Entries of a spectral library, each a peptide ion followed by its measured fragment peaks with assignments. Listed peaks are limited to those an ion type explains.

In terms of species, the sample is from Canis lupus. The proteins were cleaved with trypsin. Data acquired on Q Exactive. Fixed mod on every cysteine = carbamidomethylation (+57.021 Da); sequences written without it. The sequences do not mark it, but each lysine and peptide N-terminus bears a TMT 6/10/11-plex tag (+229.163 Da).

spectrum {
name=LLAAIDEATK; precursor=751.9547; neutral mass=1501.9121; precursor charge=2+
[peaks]
(792.431 100) y5
(230.171 100) tag ion
(376.276 85) y1
(976.553 65) y7
(905.516 60) y6
(477.324 60) y2
(343.255 52) b1
(548.361 50) y3
(1047.591 49) y8
(677.404 48) y4
(456.338 39) b2
(315.260 17) a1
(1160.675 12) y9
(659.394 11) y4-H2O
(256.165 9) int LAA
(428.346 8) a2
(774.426 5) y5-H2O
(102.055 5) imm E
}
Conf.: 0.90

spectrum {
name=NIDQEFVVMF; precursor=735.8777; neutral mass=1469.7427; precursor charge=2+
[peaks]
(120.081 100) imm F
(829.426 55) b5
(976.494 35) b6
(104.053 28) imm M
(572.324 18) b3
(1075.562 17) b7
(700.383 15) b4
(230.170 13) tag ion
(203.121 12) int VM-CO
(102.055 10) imm E
(297.127 10) y2
(948.500 8) a6
(457.297 8) b2
(166.086 8) y1
(101.071 7) imm Q
(344.213 6) b1
(231.116 6) int VM
(801.430 6) a5
(1174.629 4) b8
(1047.571 3) a7
(219.149 2) int FV-CO
(258.108 2) int QE
(429.302 2) a2
(199.144 2) int VV
(240.098 2) int QE-H2O
(247.144 2) int FV
}
Conf.: 0.99

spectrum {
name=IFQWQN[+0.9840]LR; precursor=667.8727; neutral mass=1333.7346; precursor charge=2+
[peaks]
(288.203 100) y2
(230.170 30) tag ion
(175.119 24) y1
(1047.545 19) b6
(618.381 13) b3
(343.254 13) b1
(315.259 10) a1
(120.081 9) imm F
(271.176 7) y2-NH3
(490.323 6) b2
(159.091 6) imm W
(158.093 5) y1-NH3
(403.230 5) y3
(804.458 4) b4
(992.499 3) y7
(932.515 3) b5
(101.071 3) imm Q
(276.134 3) int FQ
(385.219 2) y3-H2O
(776.466 2) a4
(590.388 2) a3
(386.205 2) y3-NH3
(112.087 2) imm R-NH3
(904.518 2) a5
(315.145 1) int QW
(1030.520 1) b6-NH3
(462.328 1) a2
}
Conf.: 0.99

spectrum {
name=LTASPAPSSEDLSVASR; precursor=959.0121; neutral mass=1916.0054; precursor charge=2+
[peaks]
(230.170 100) tag ion
(632.372 44) y6
(602.371 42) b4
(343.255 39) b1
(1315.650 35) y13
(515.339 32) b3
(444.302 30) b2
(770.463 26) b6
(315.260 22) a1
(175.119 22) y1
(1147.559 16) y11
(1574.766 15) y16
(1402.682 14) y14
(516.195 13) int PSSED
(1285.645 12) b11
(950.006 11) prec-H2O++
(574.377 10) a4
(487.345 9) a3
(1473.717 9) y15
(747.399 8) y7
(742.468 6) a6
(333.188 6) y3
(584.365 6) b4-H2O
(158.092 5) y1-NH3
(316.162 5) y3-NH3
(1218.595 5) y12
(357.178 4) int TASP
(262.152 4) y2
(519.291 4) y5
(245.125 4) y2-NH3
(416.307 4) a2
(497.328 3) b3-H2O
(185.092 3) int SP
(112.087 3) imm R-NH3
(432.257 3) y4
(614.366 3) y6-H2O
}
Conf.: 0.99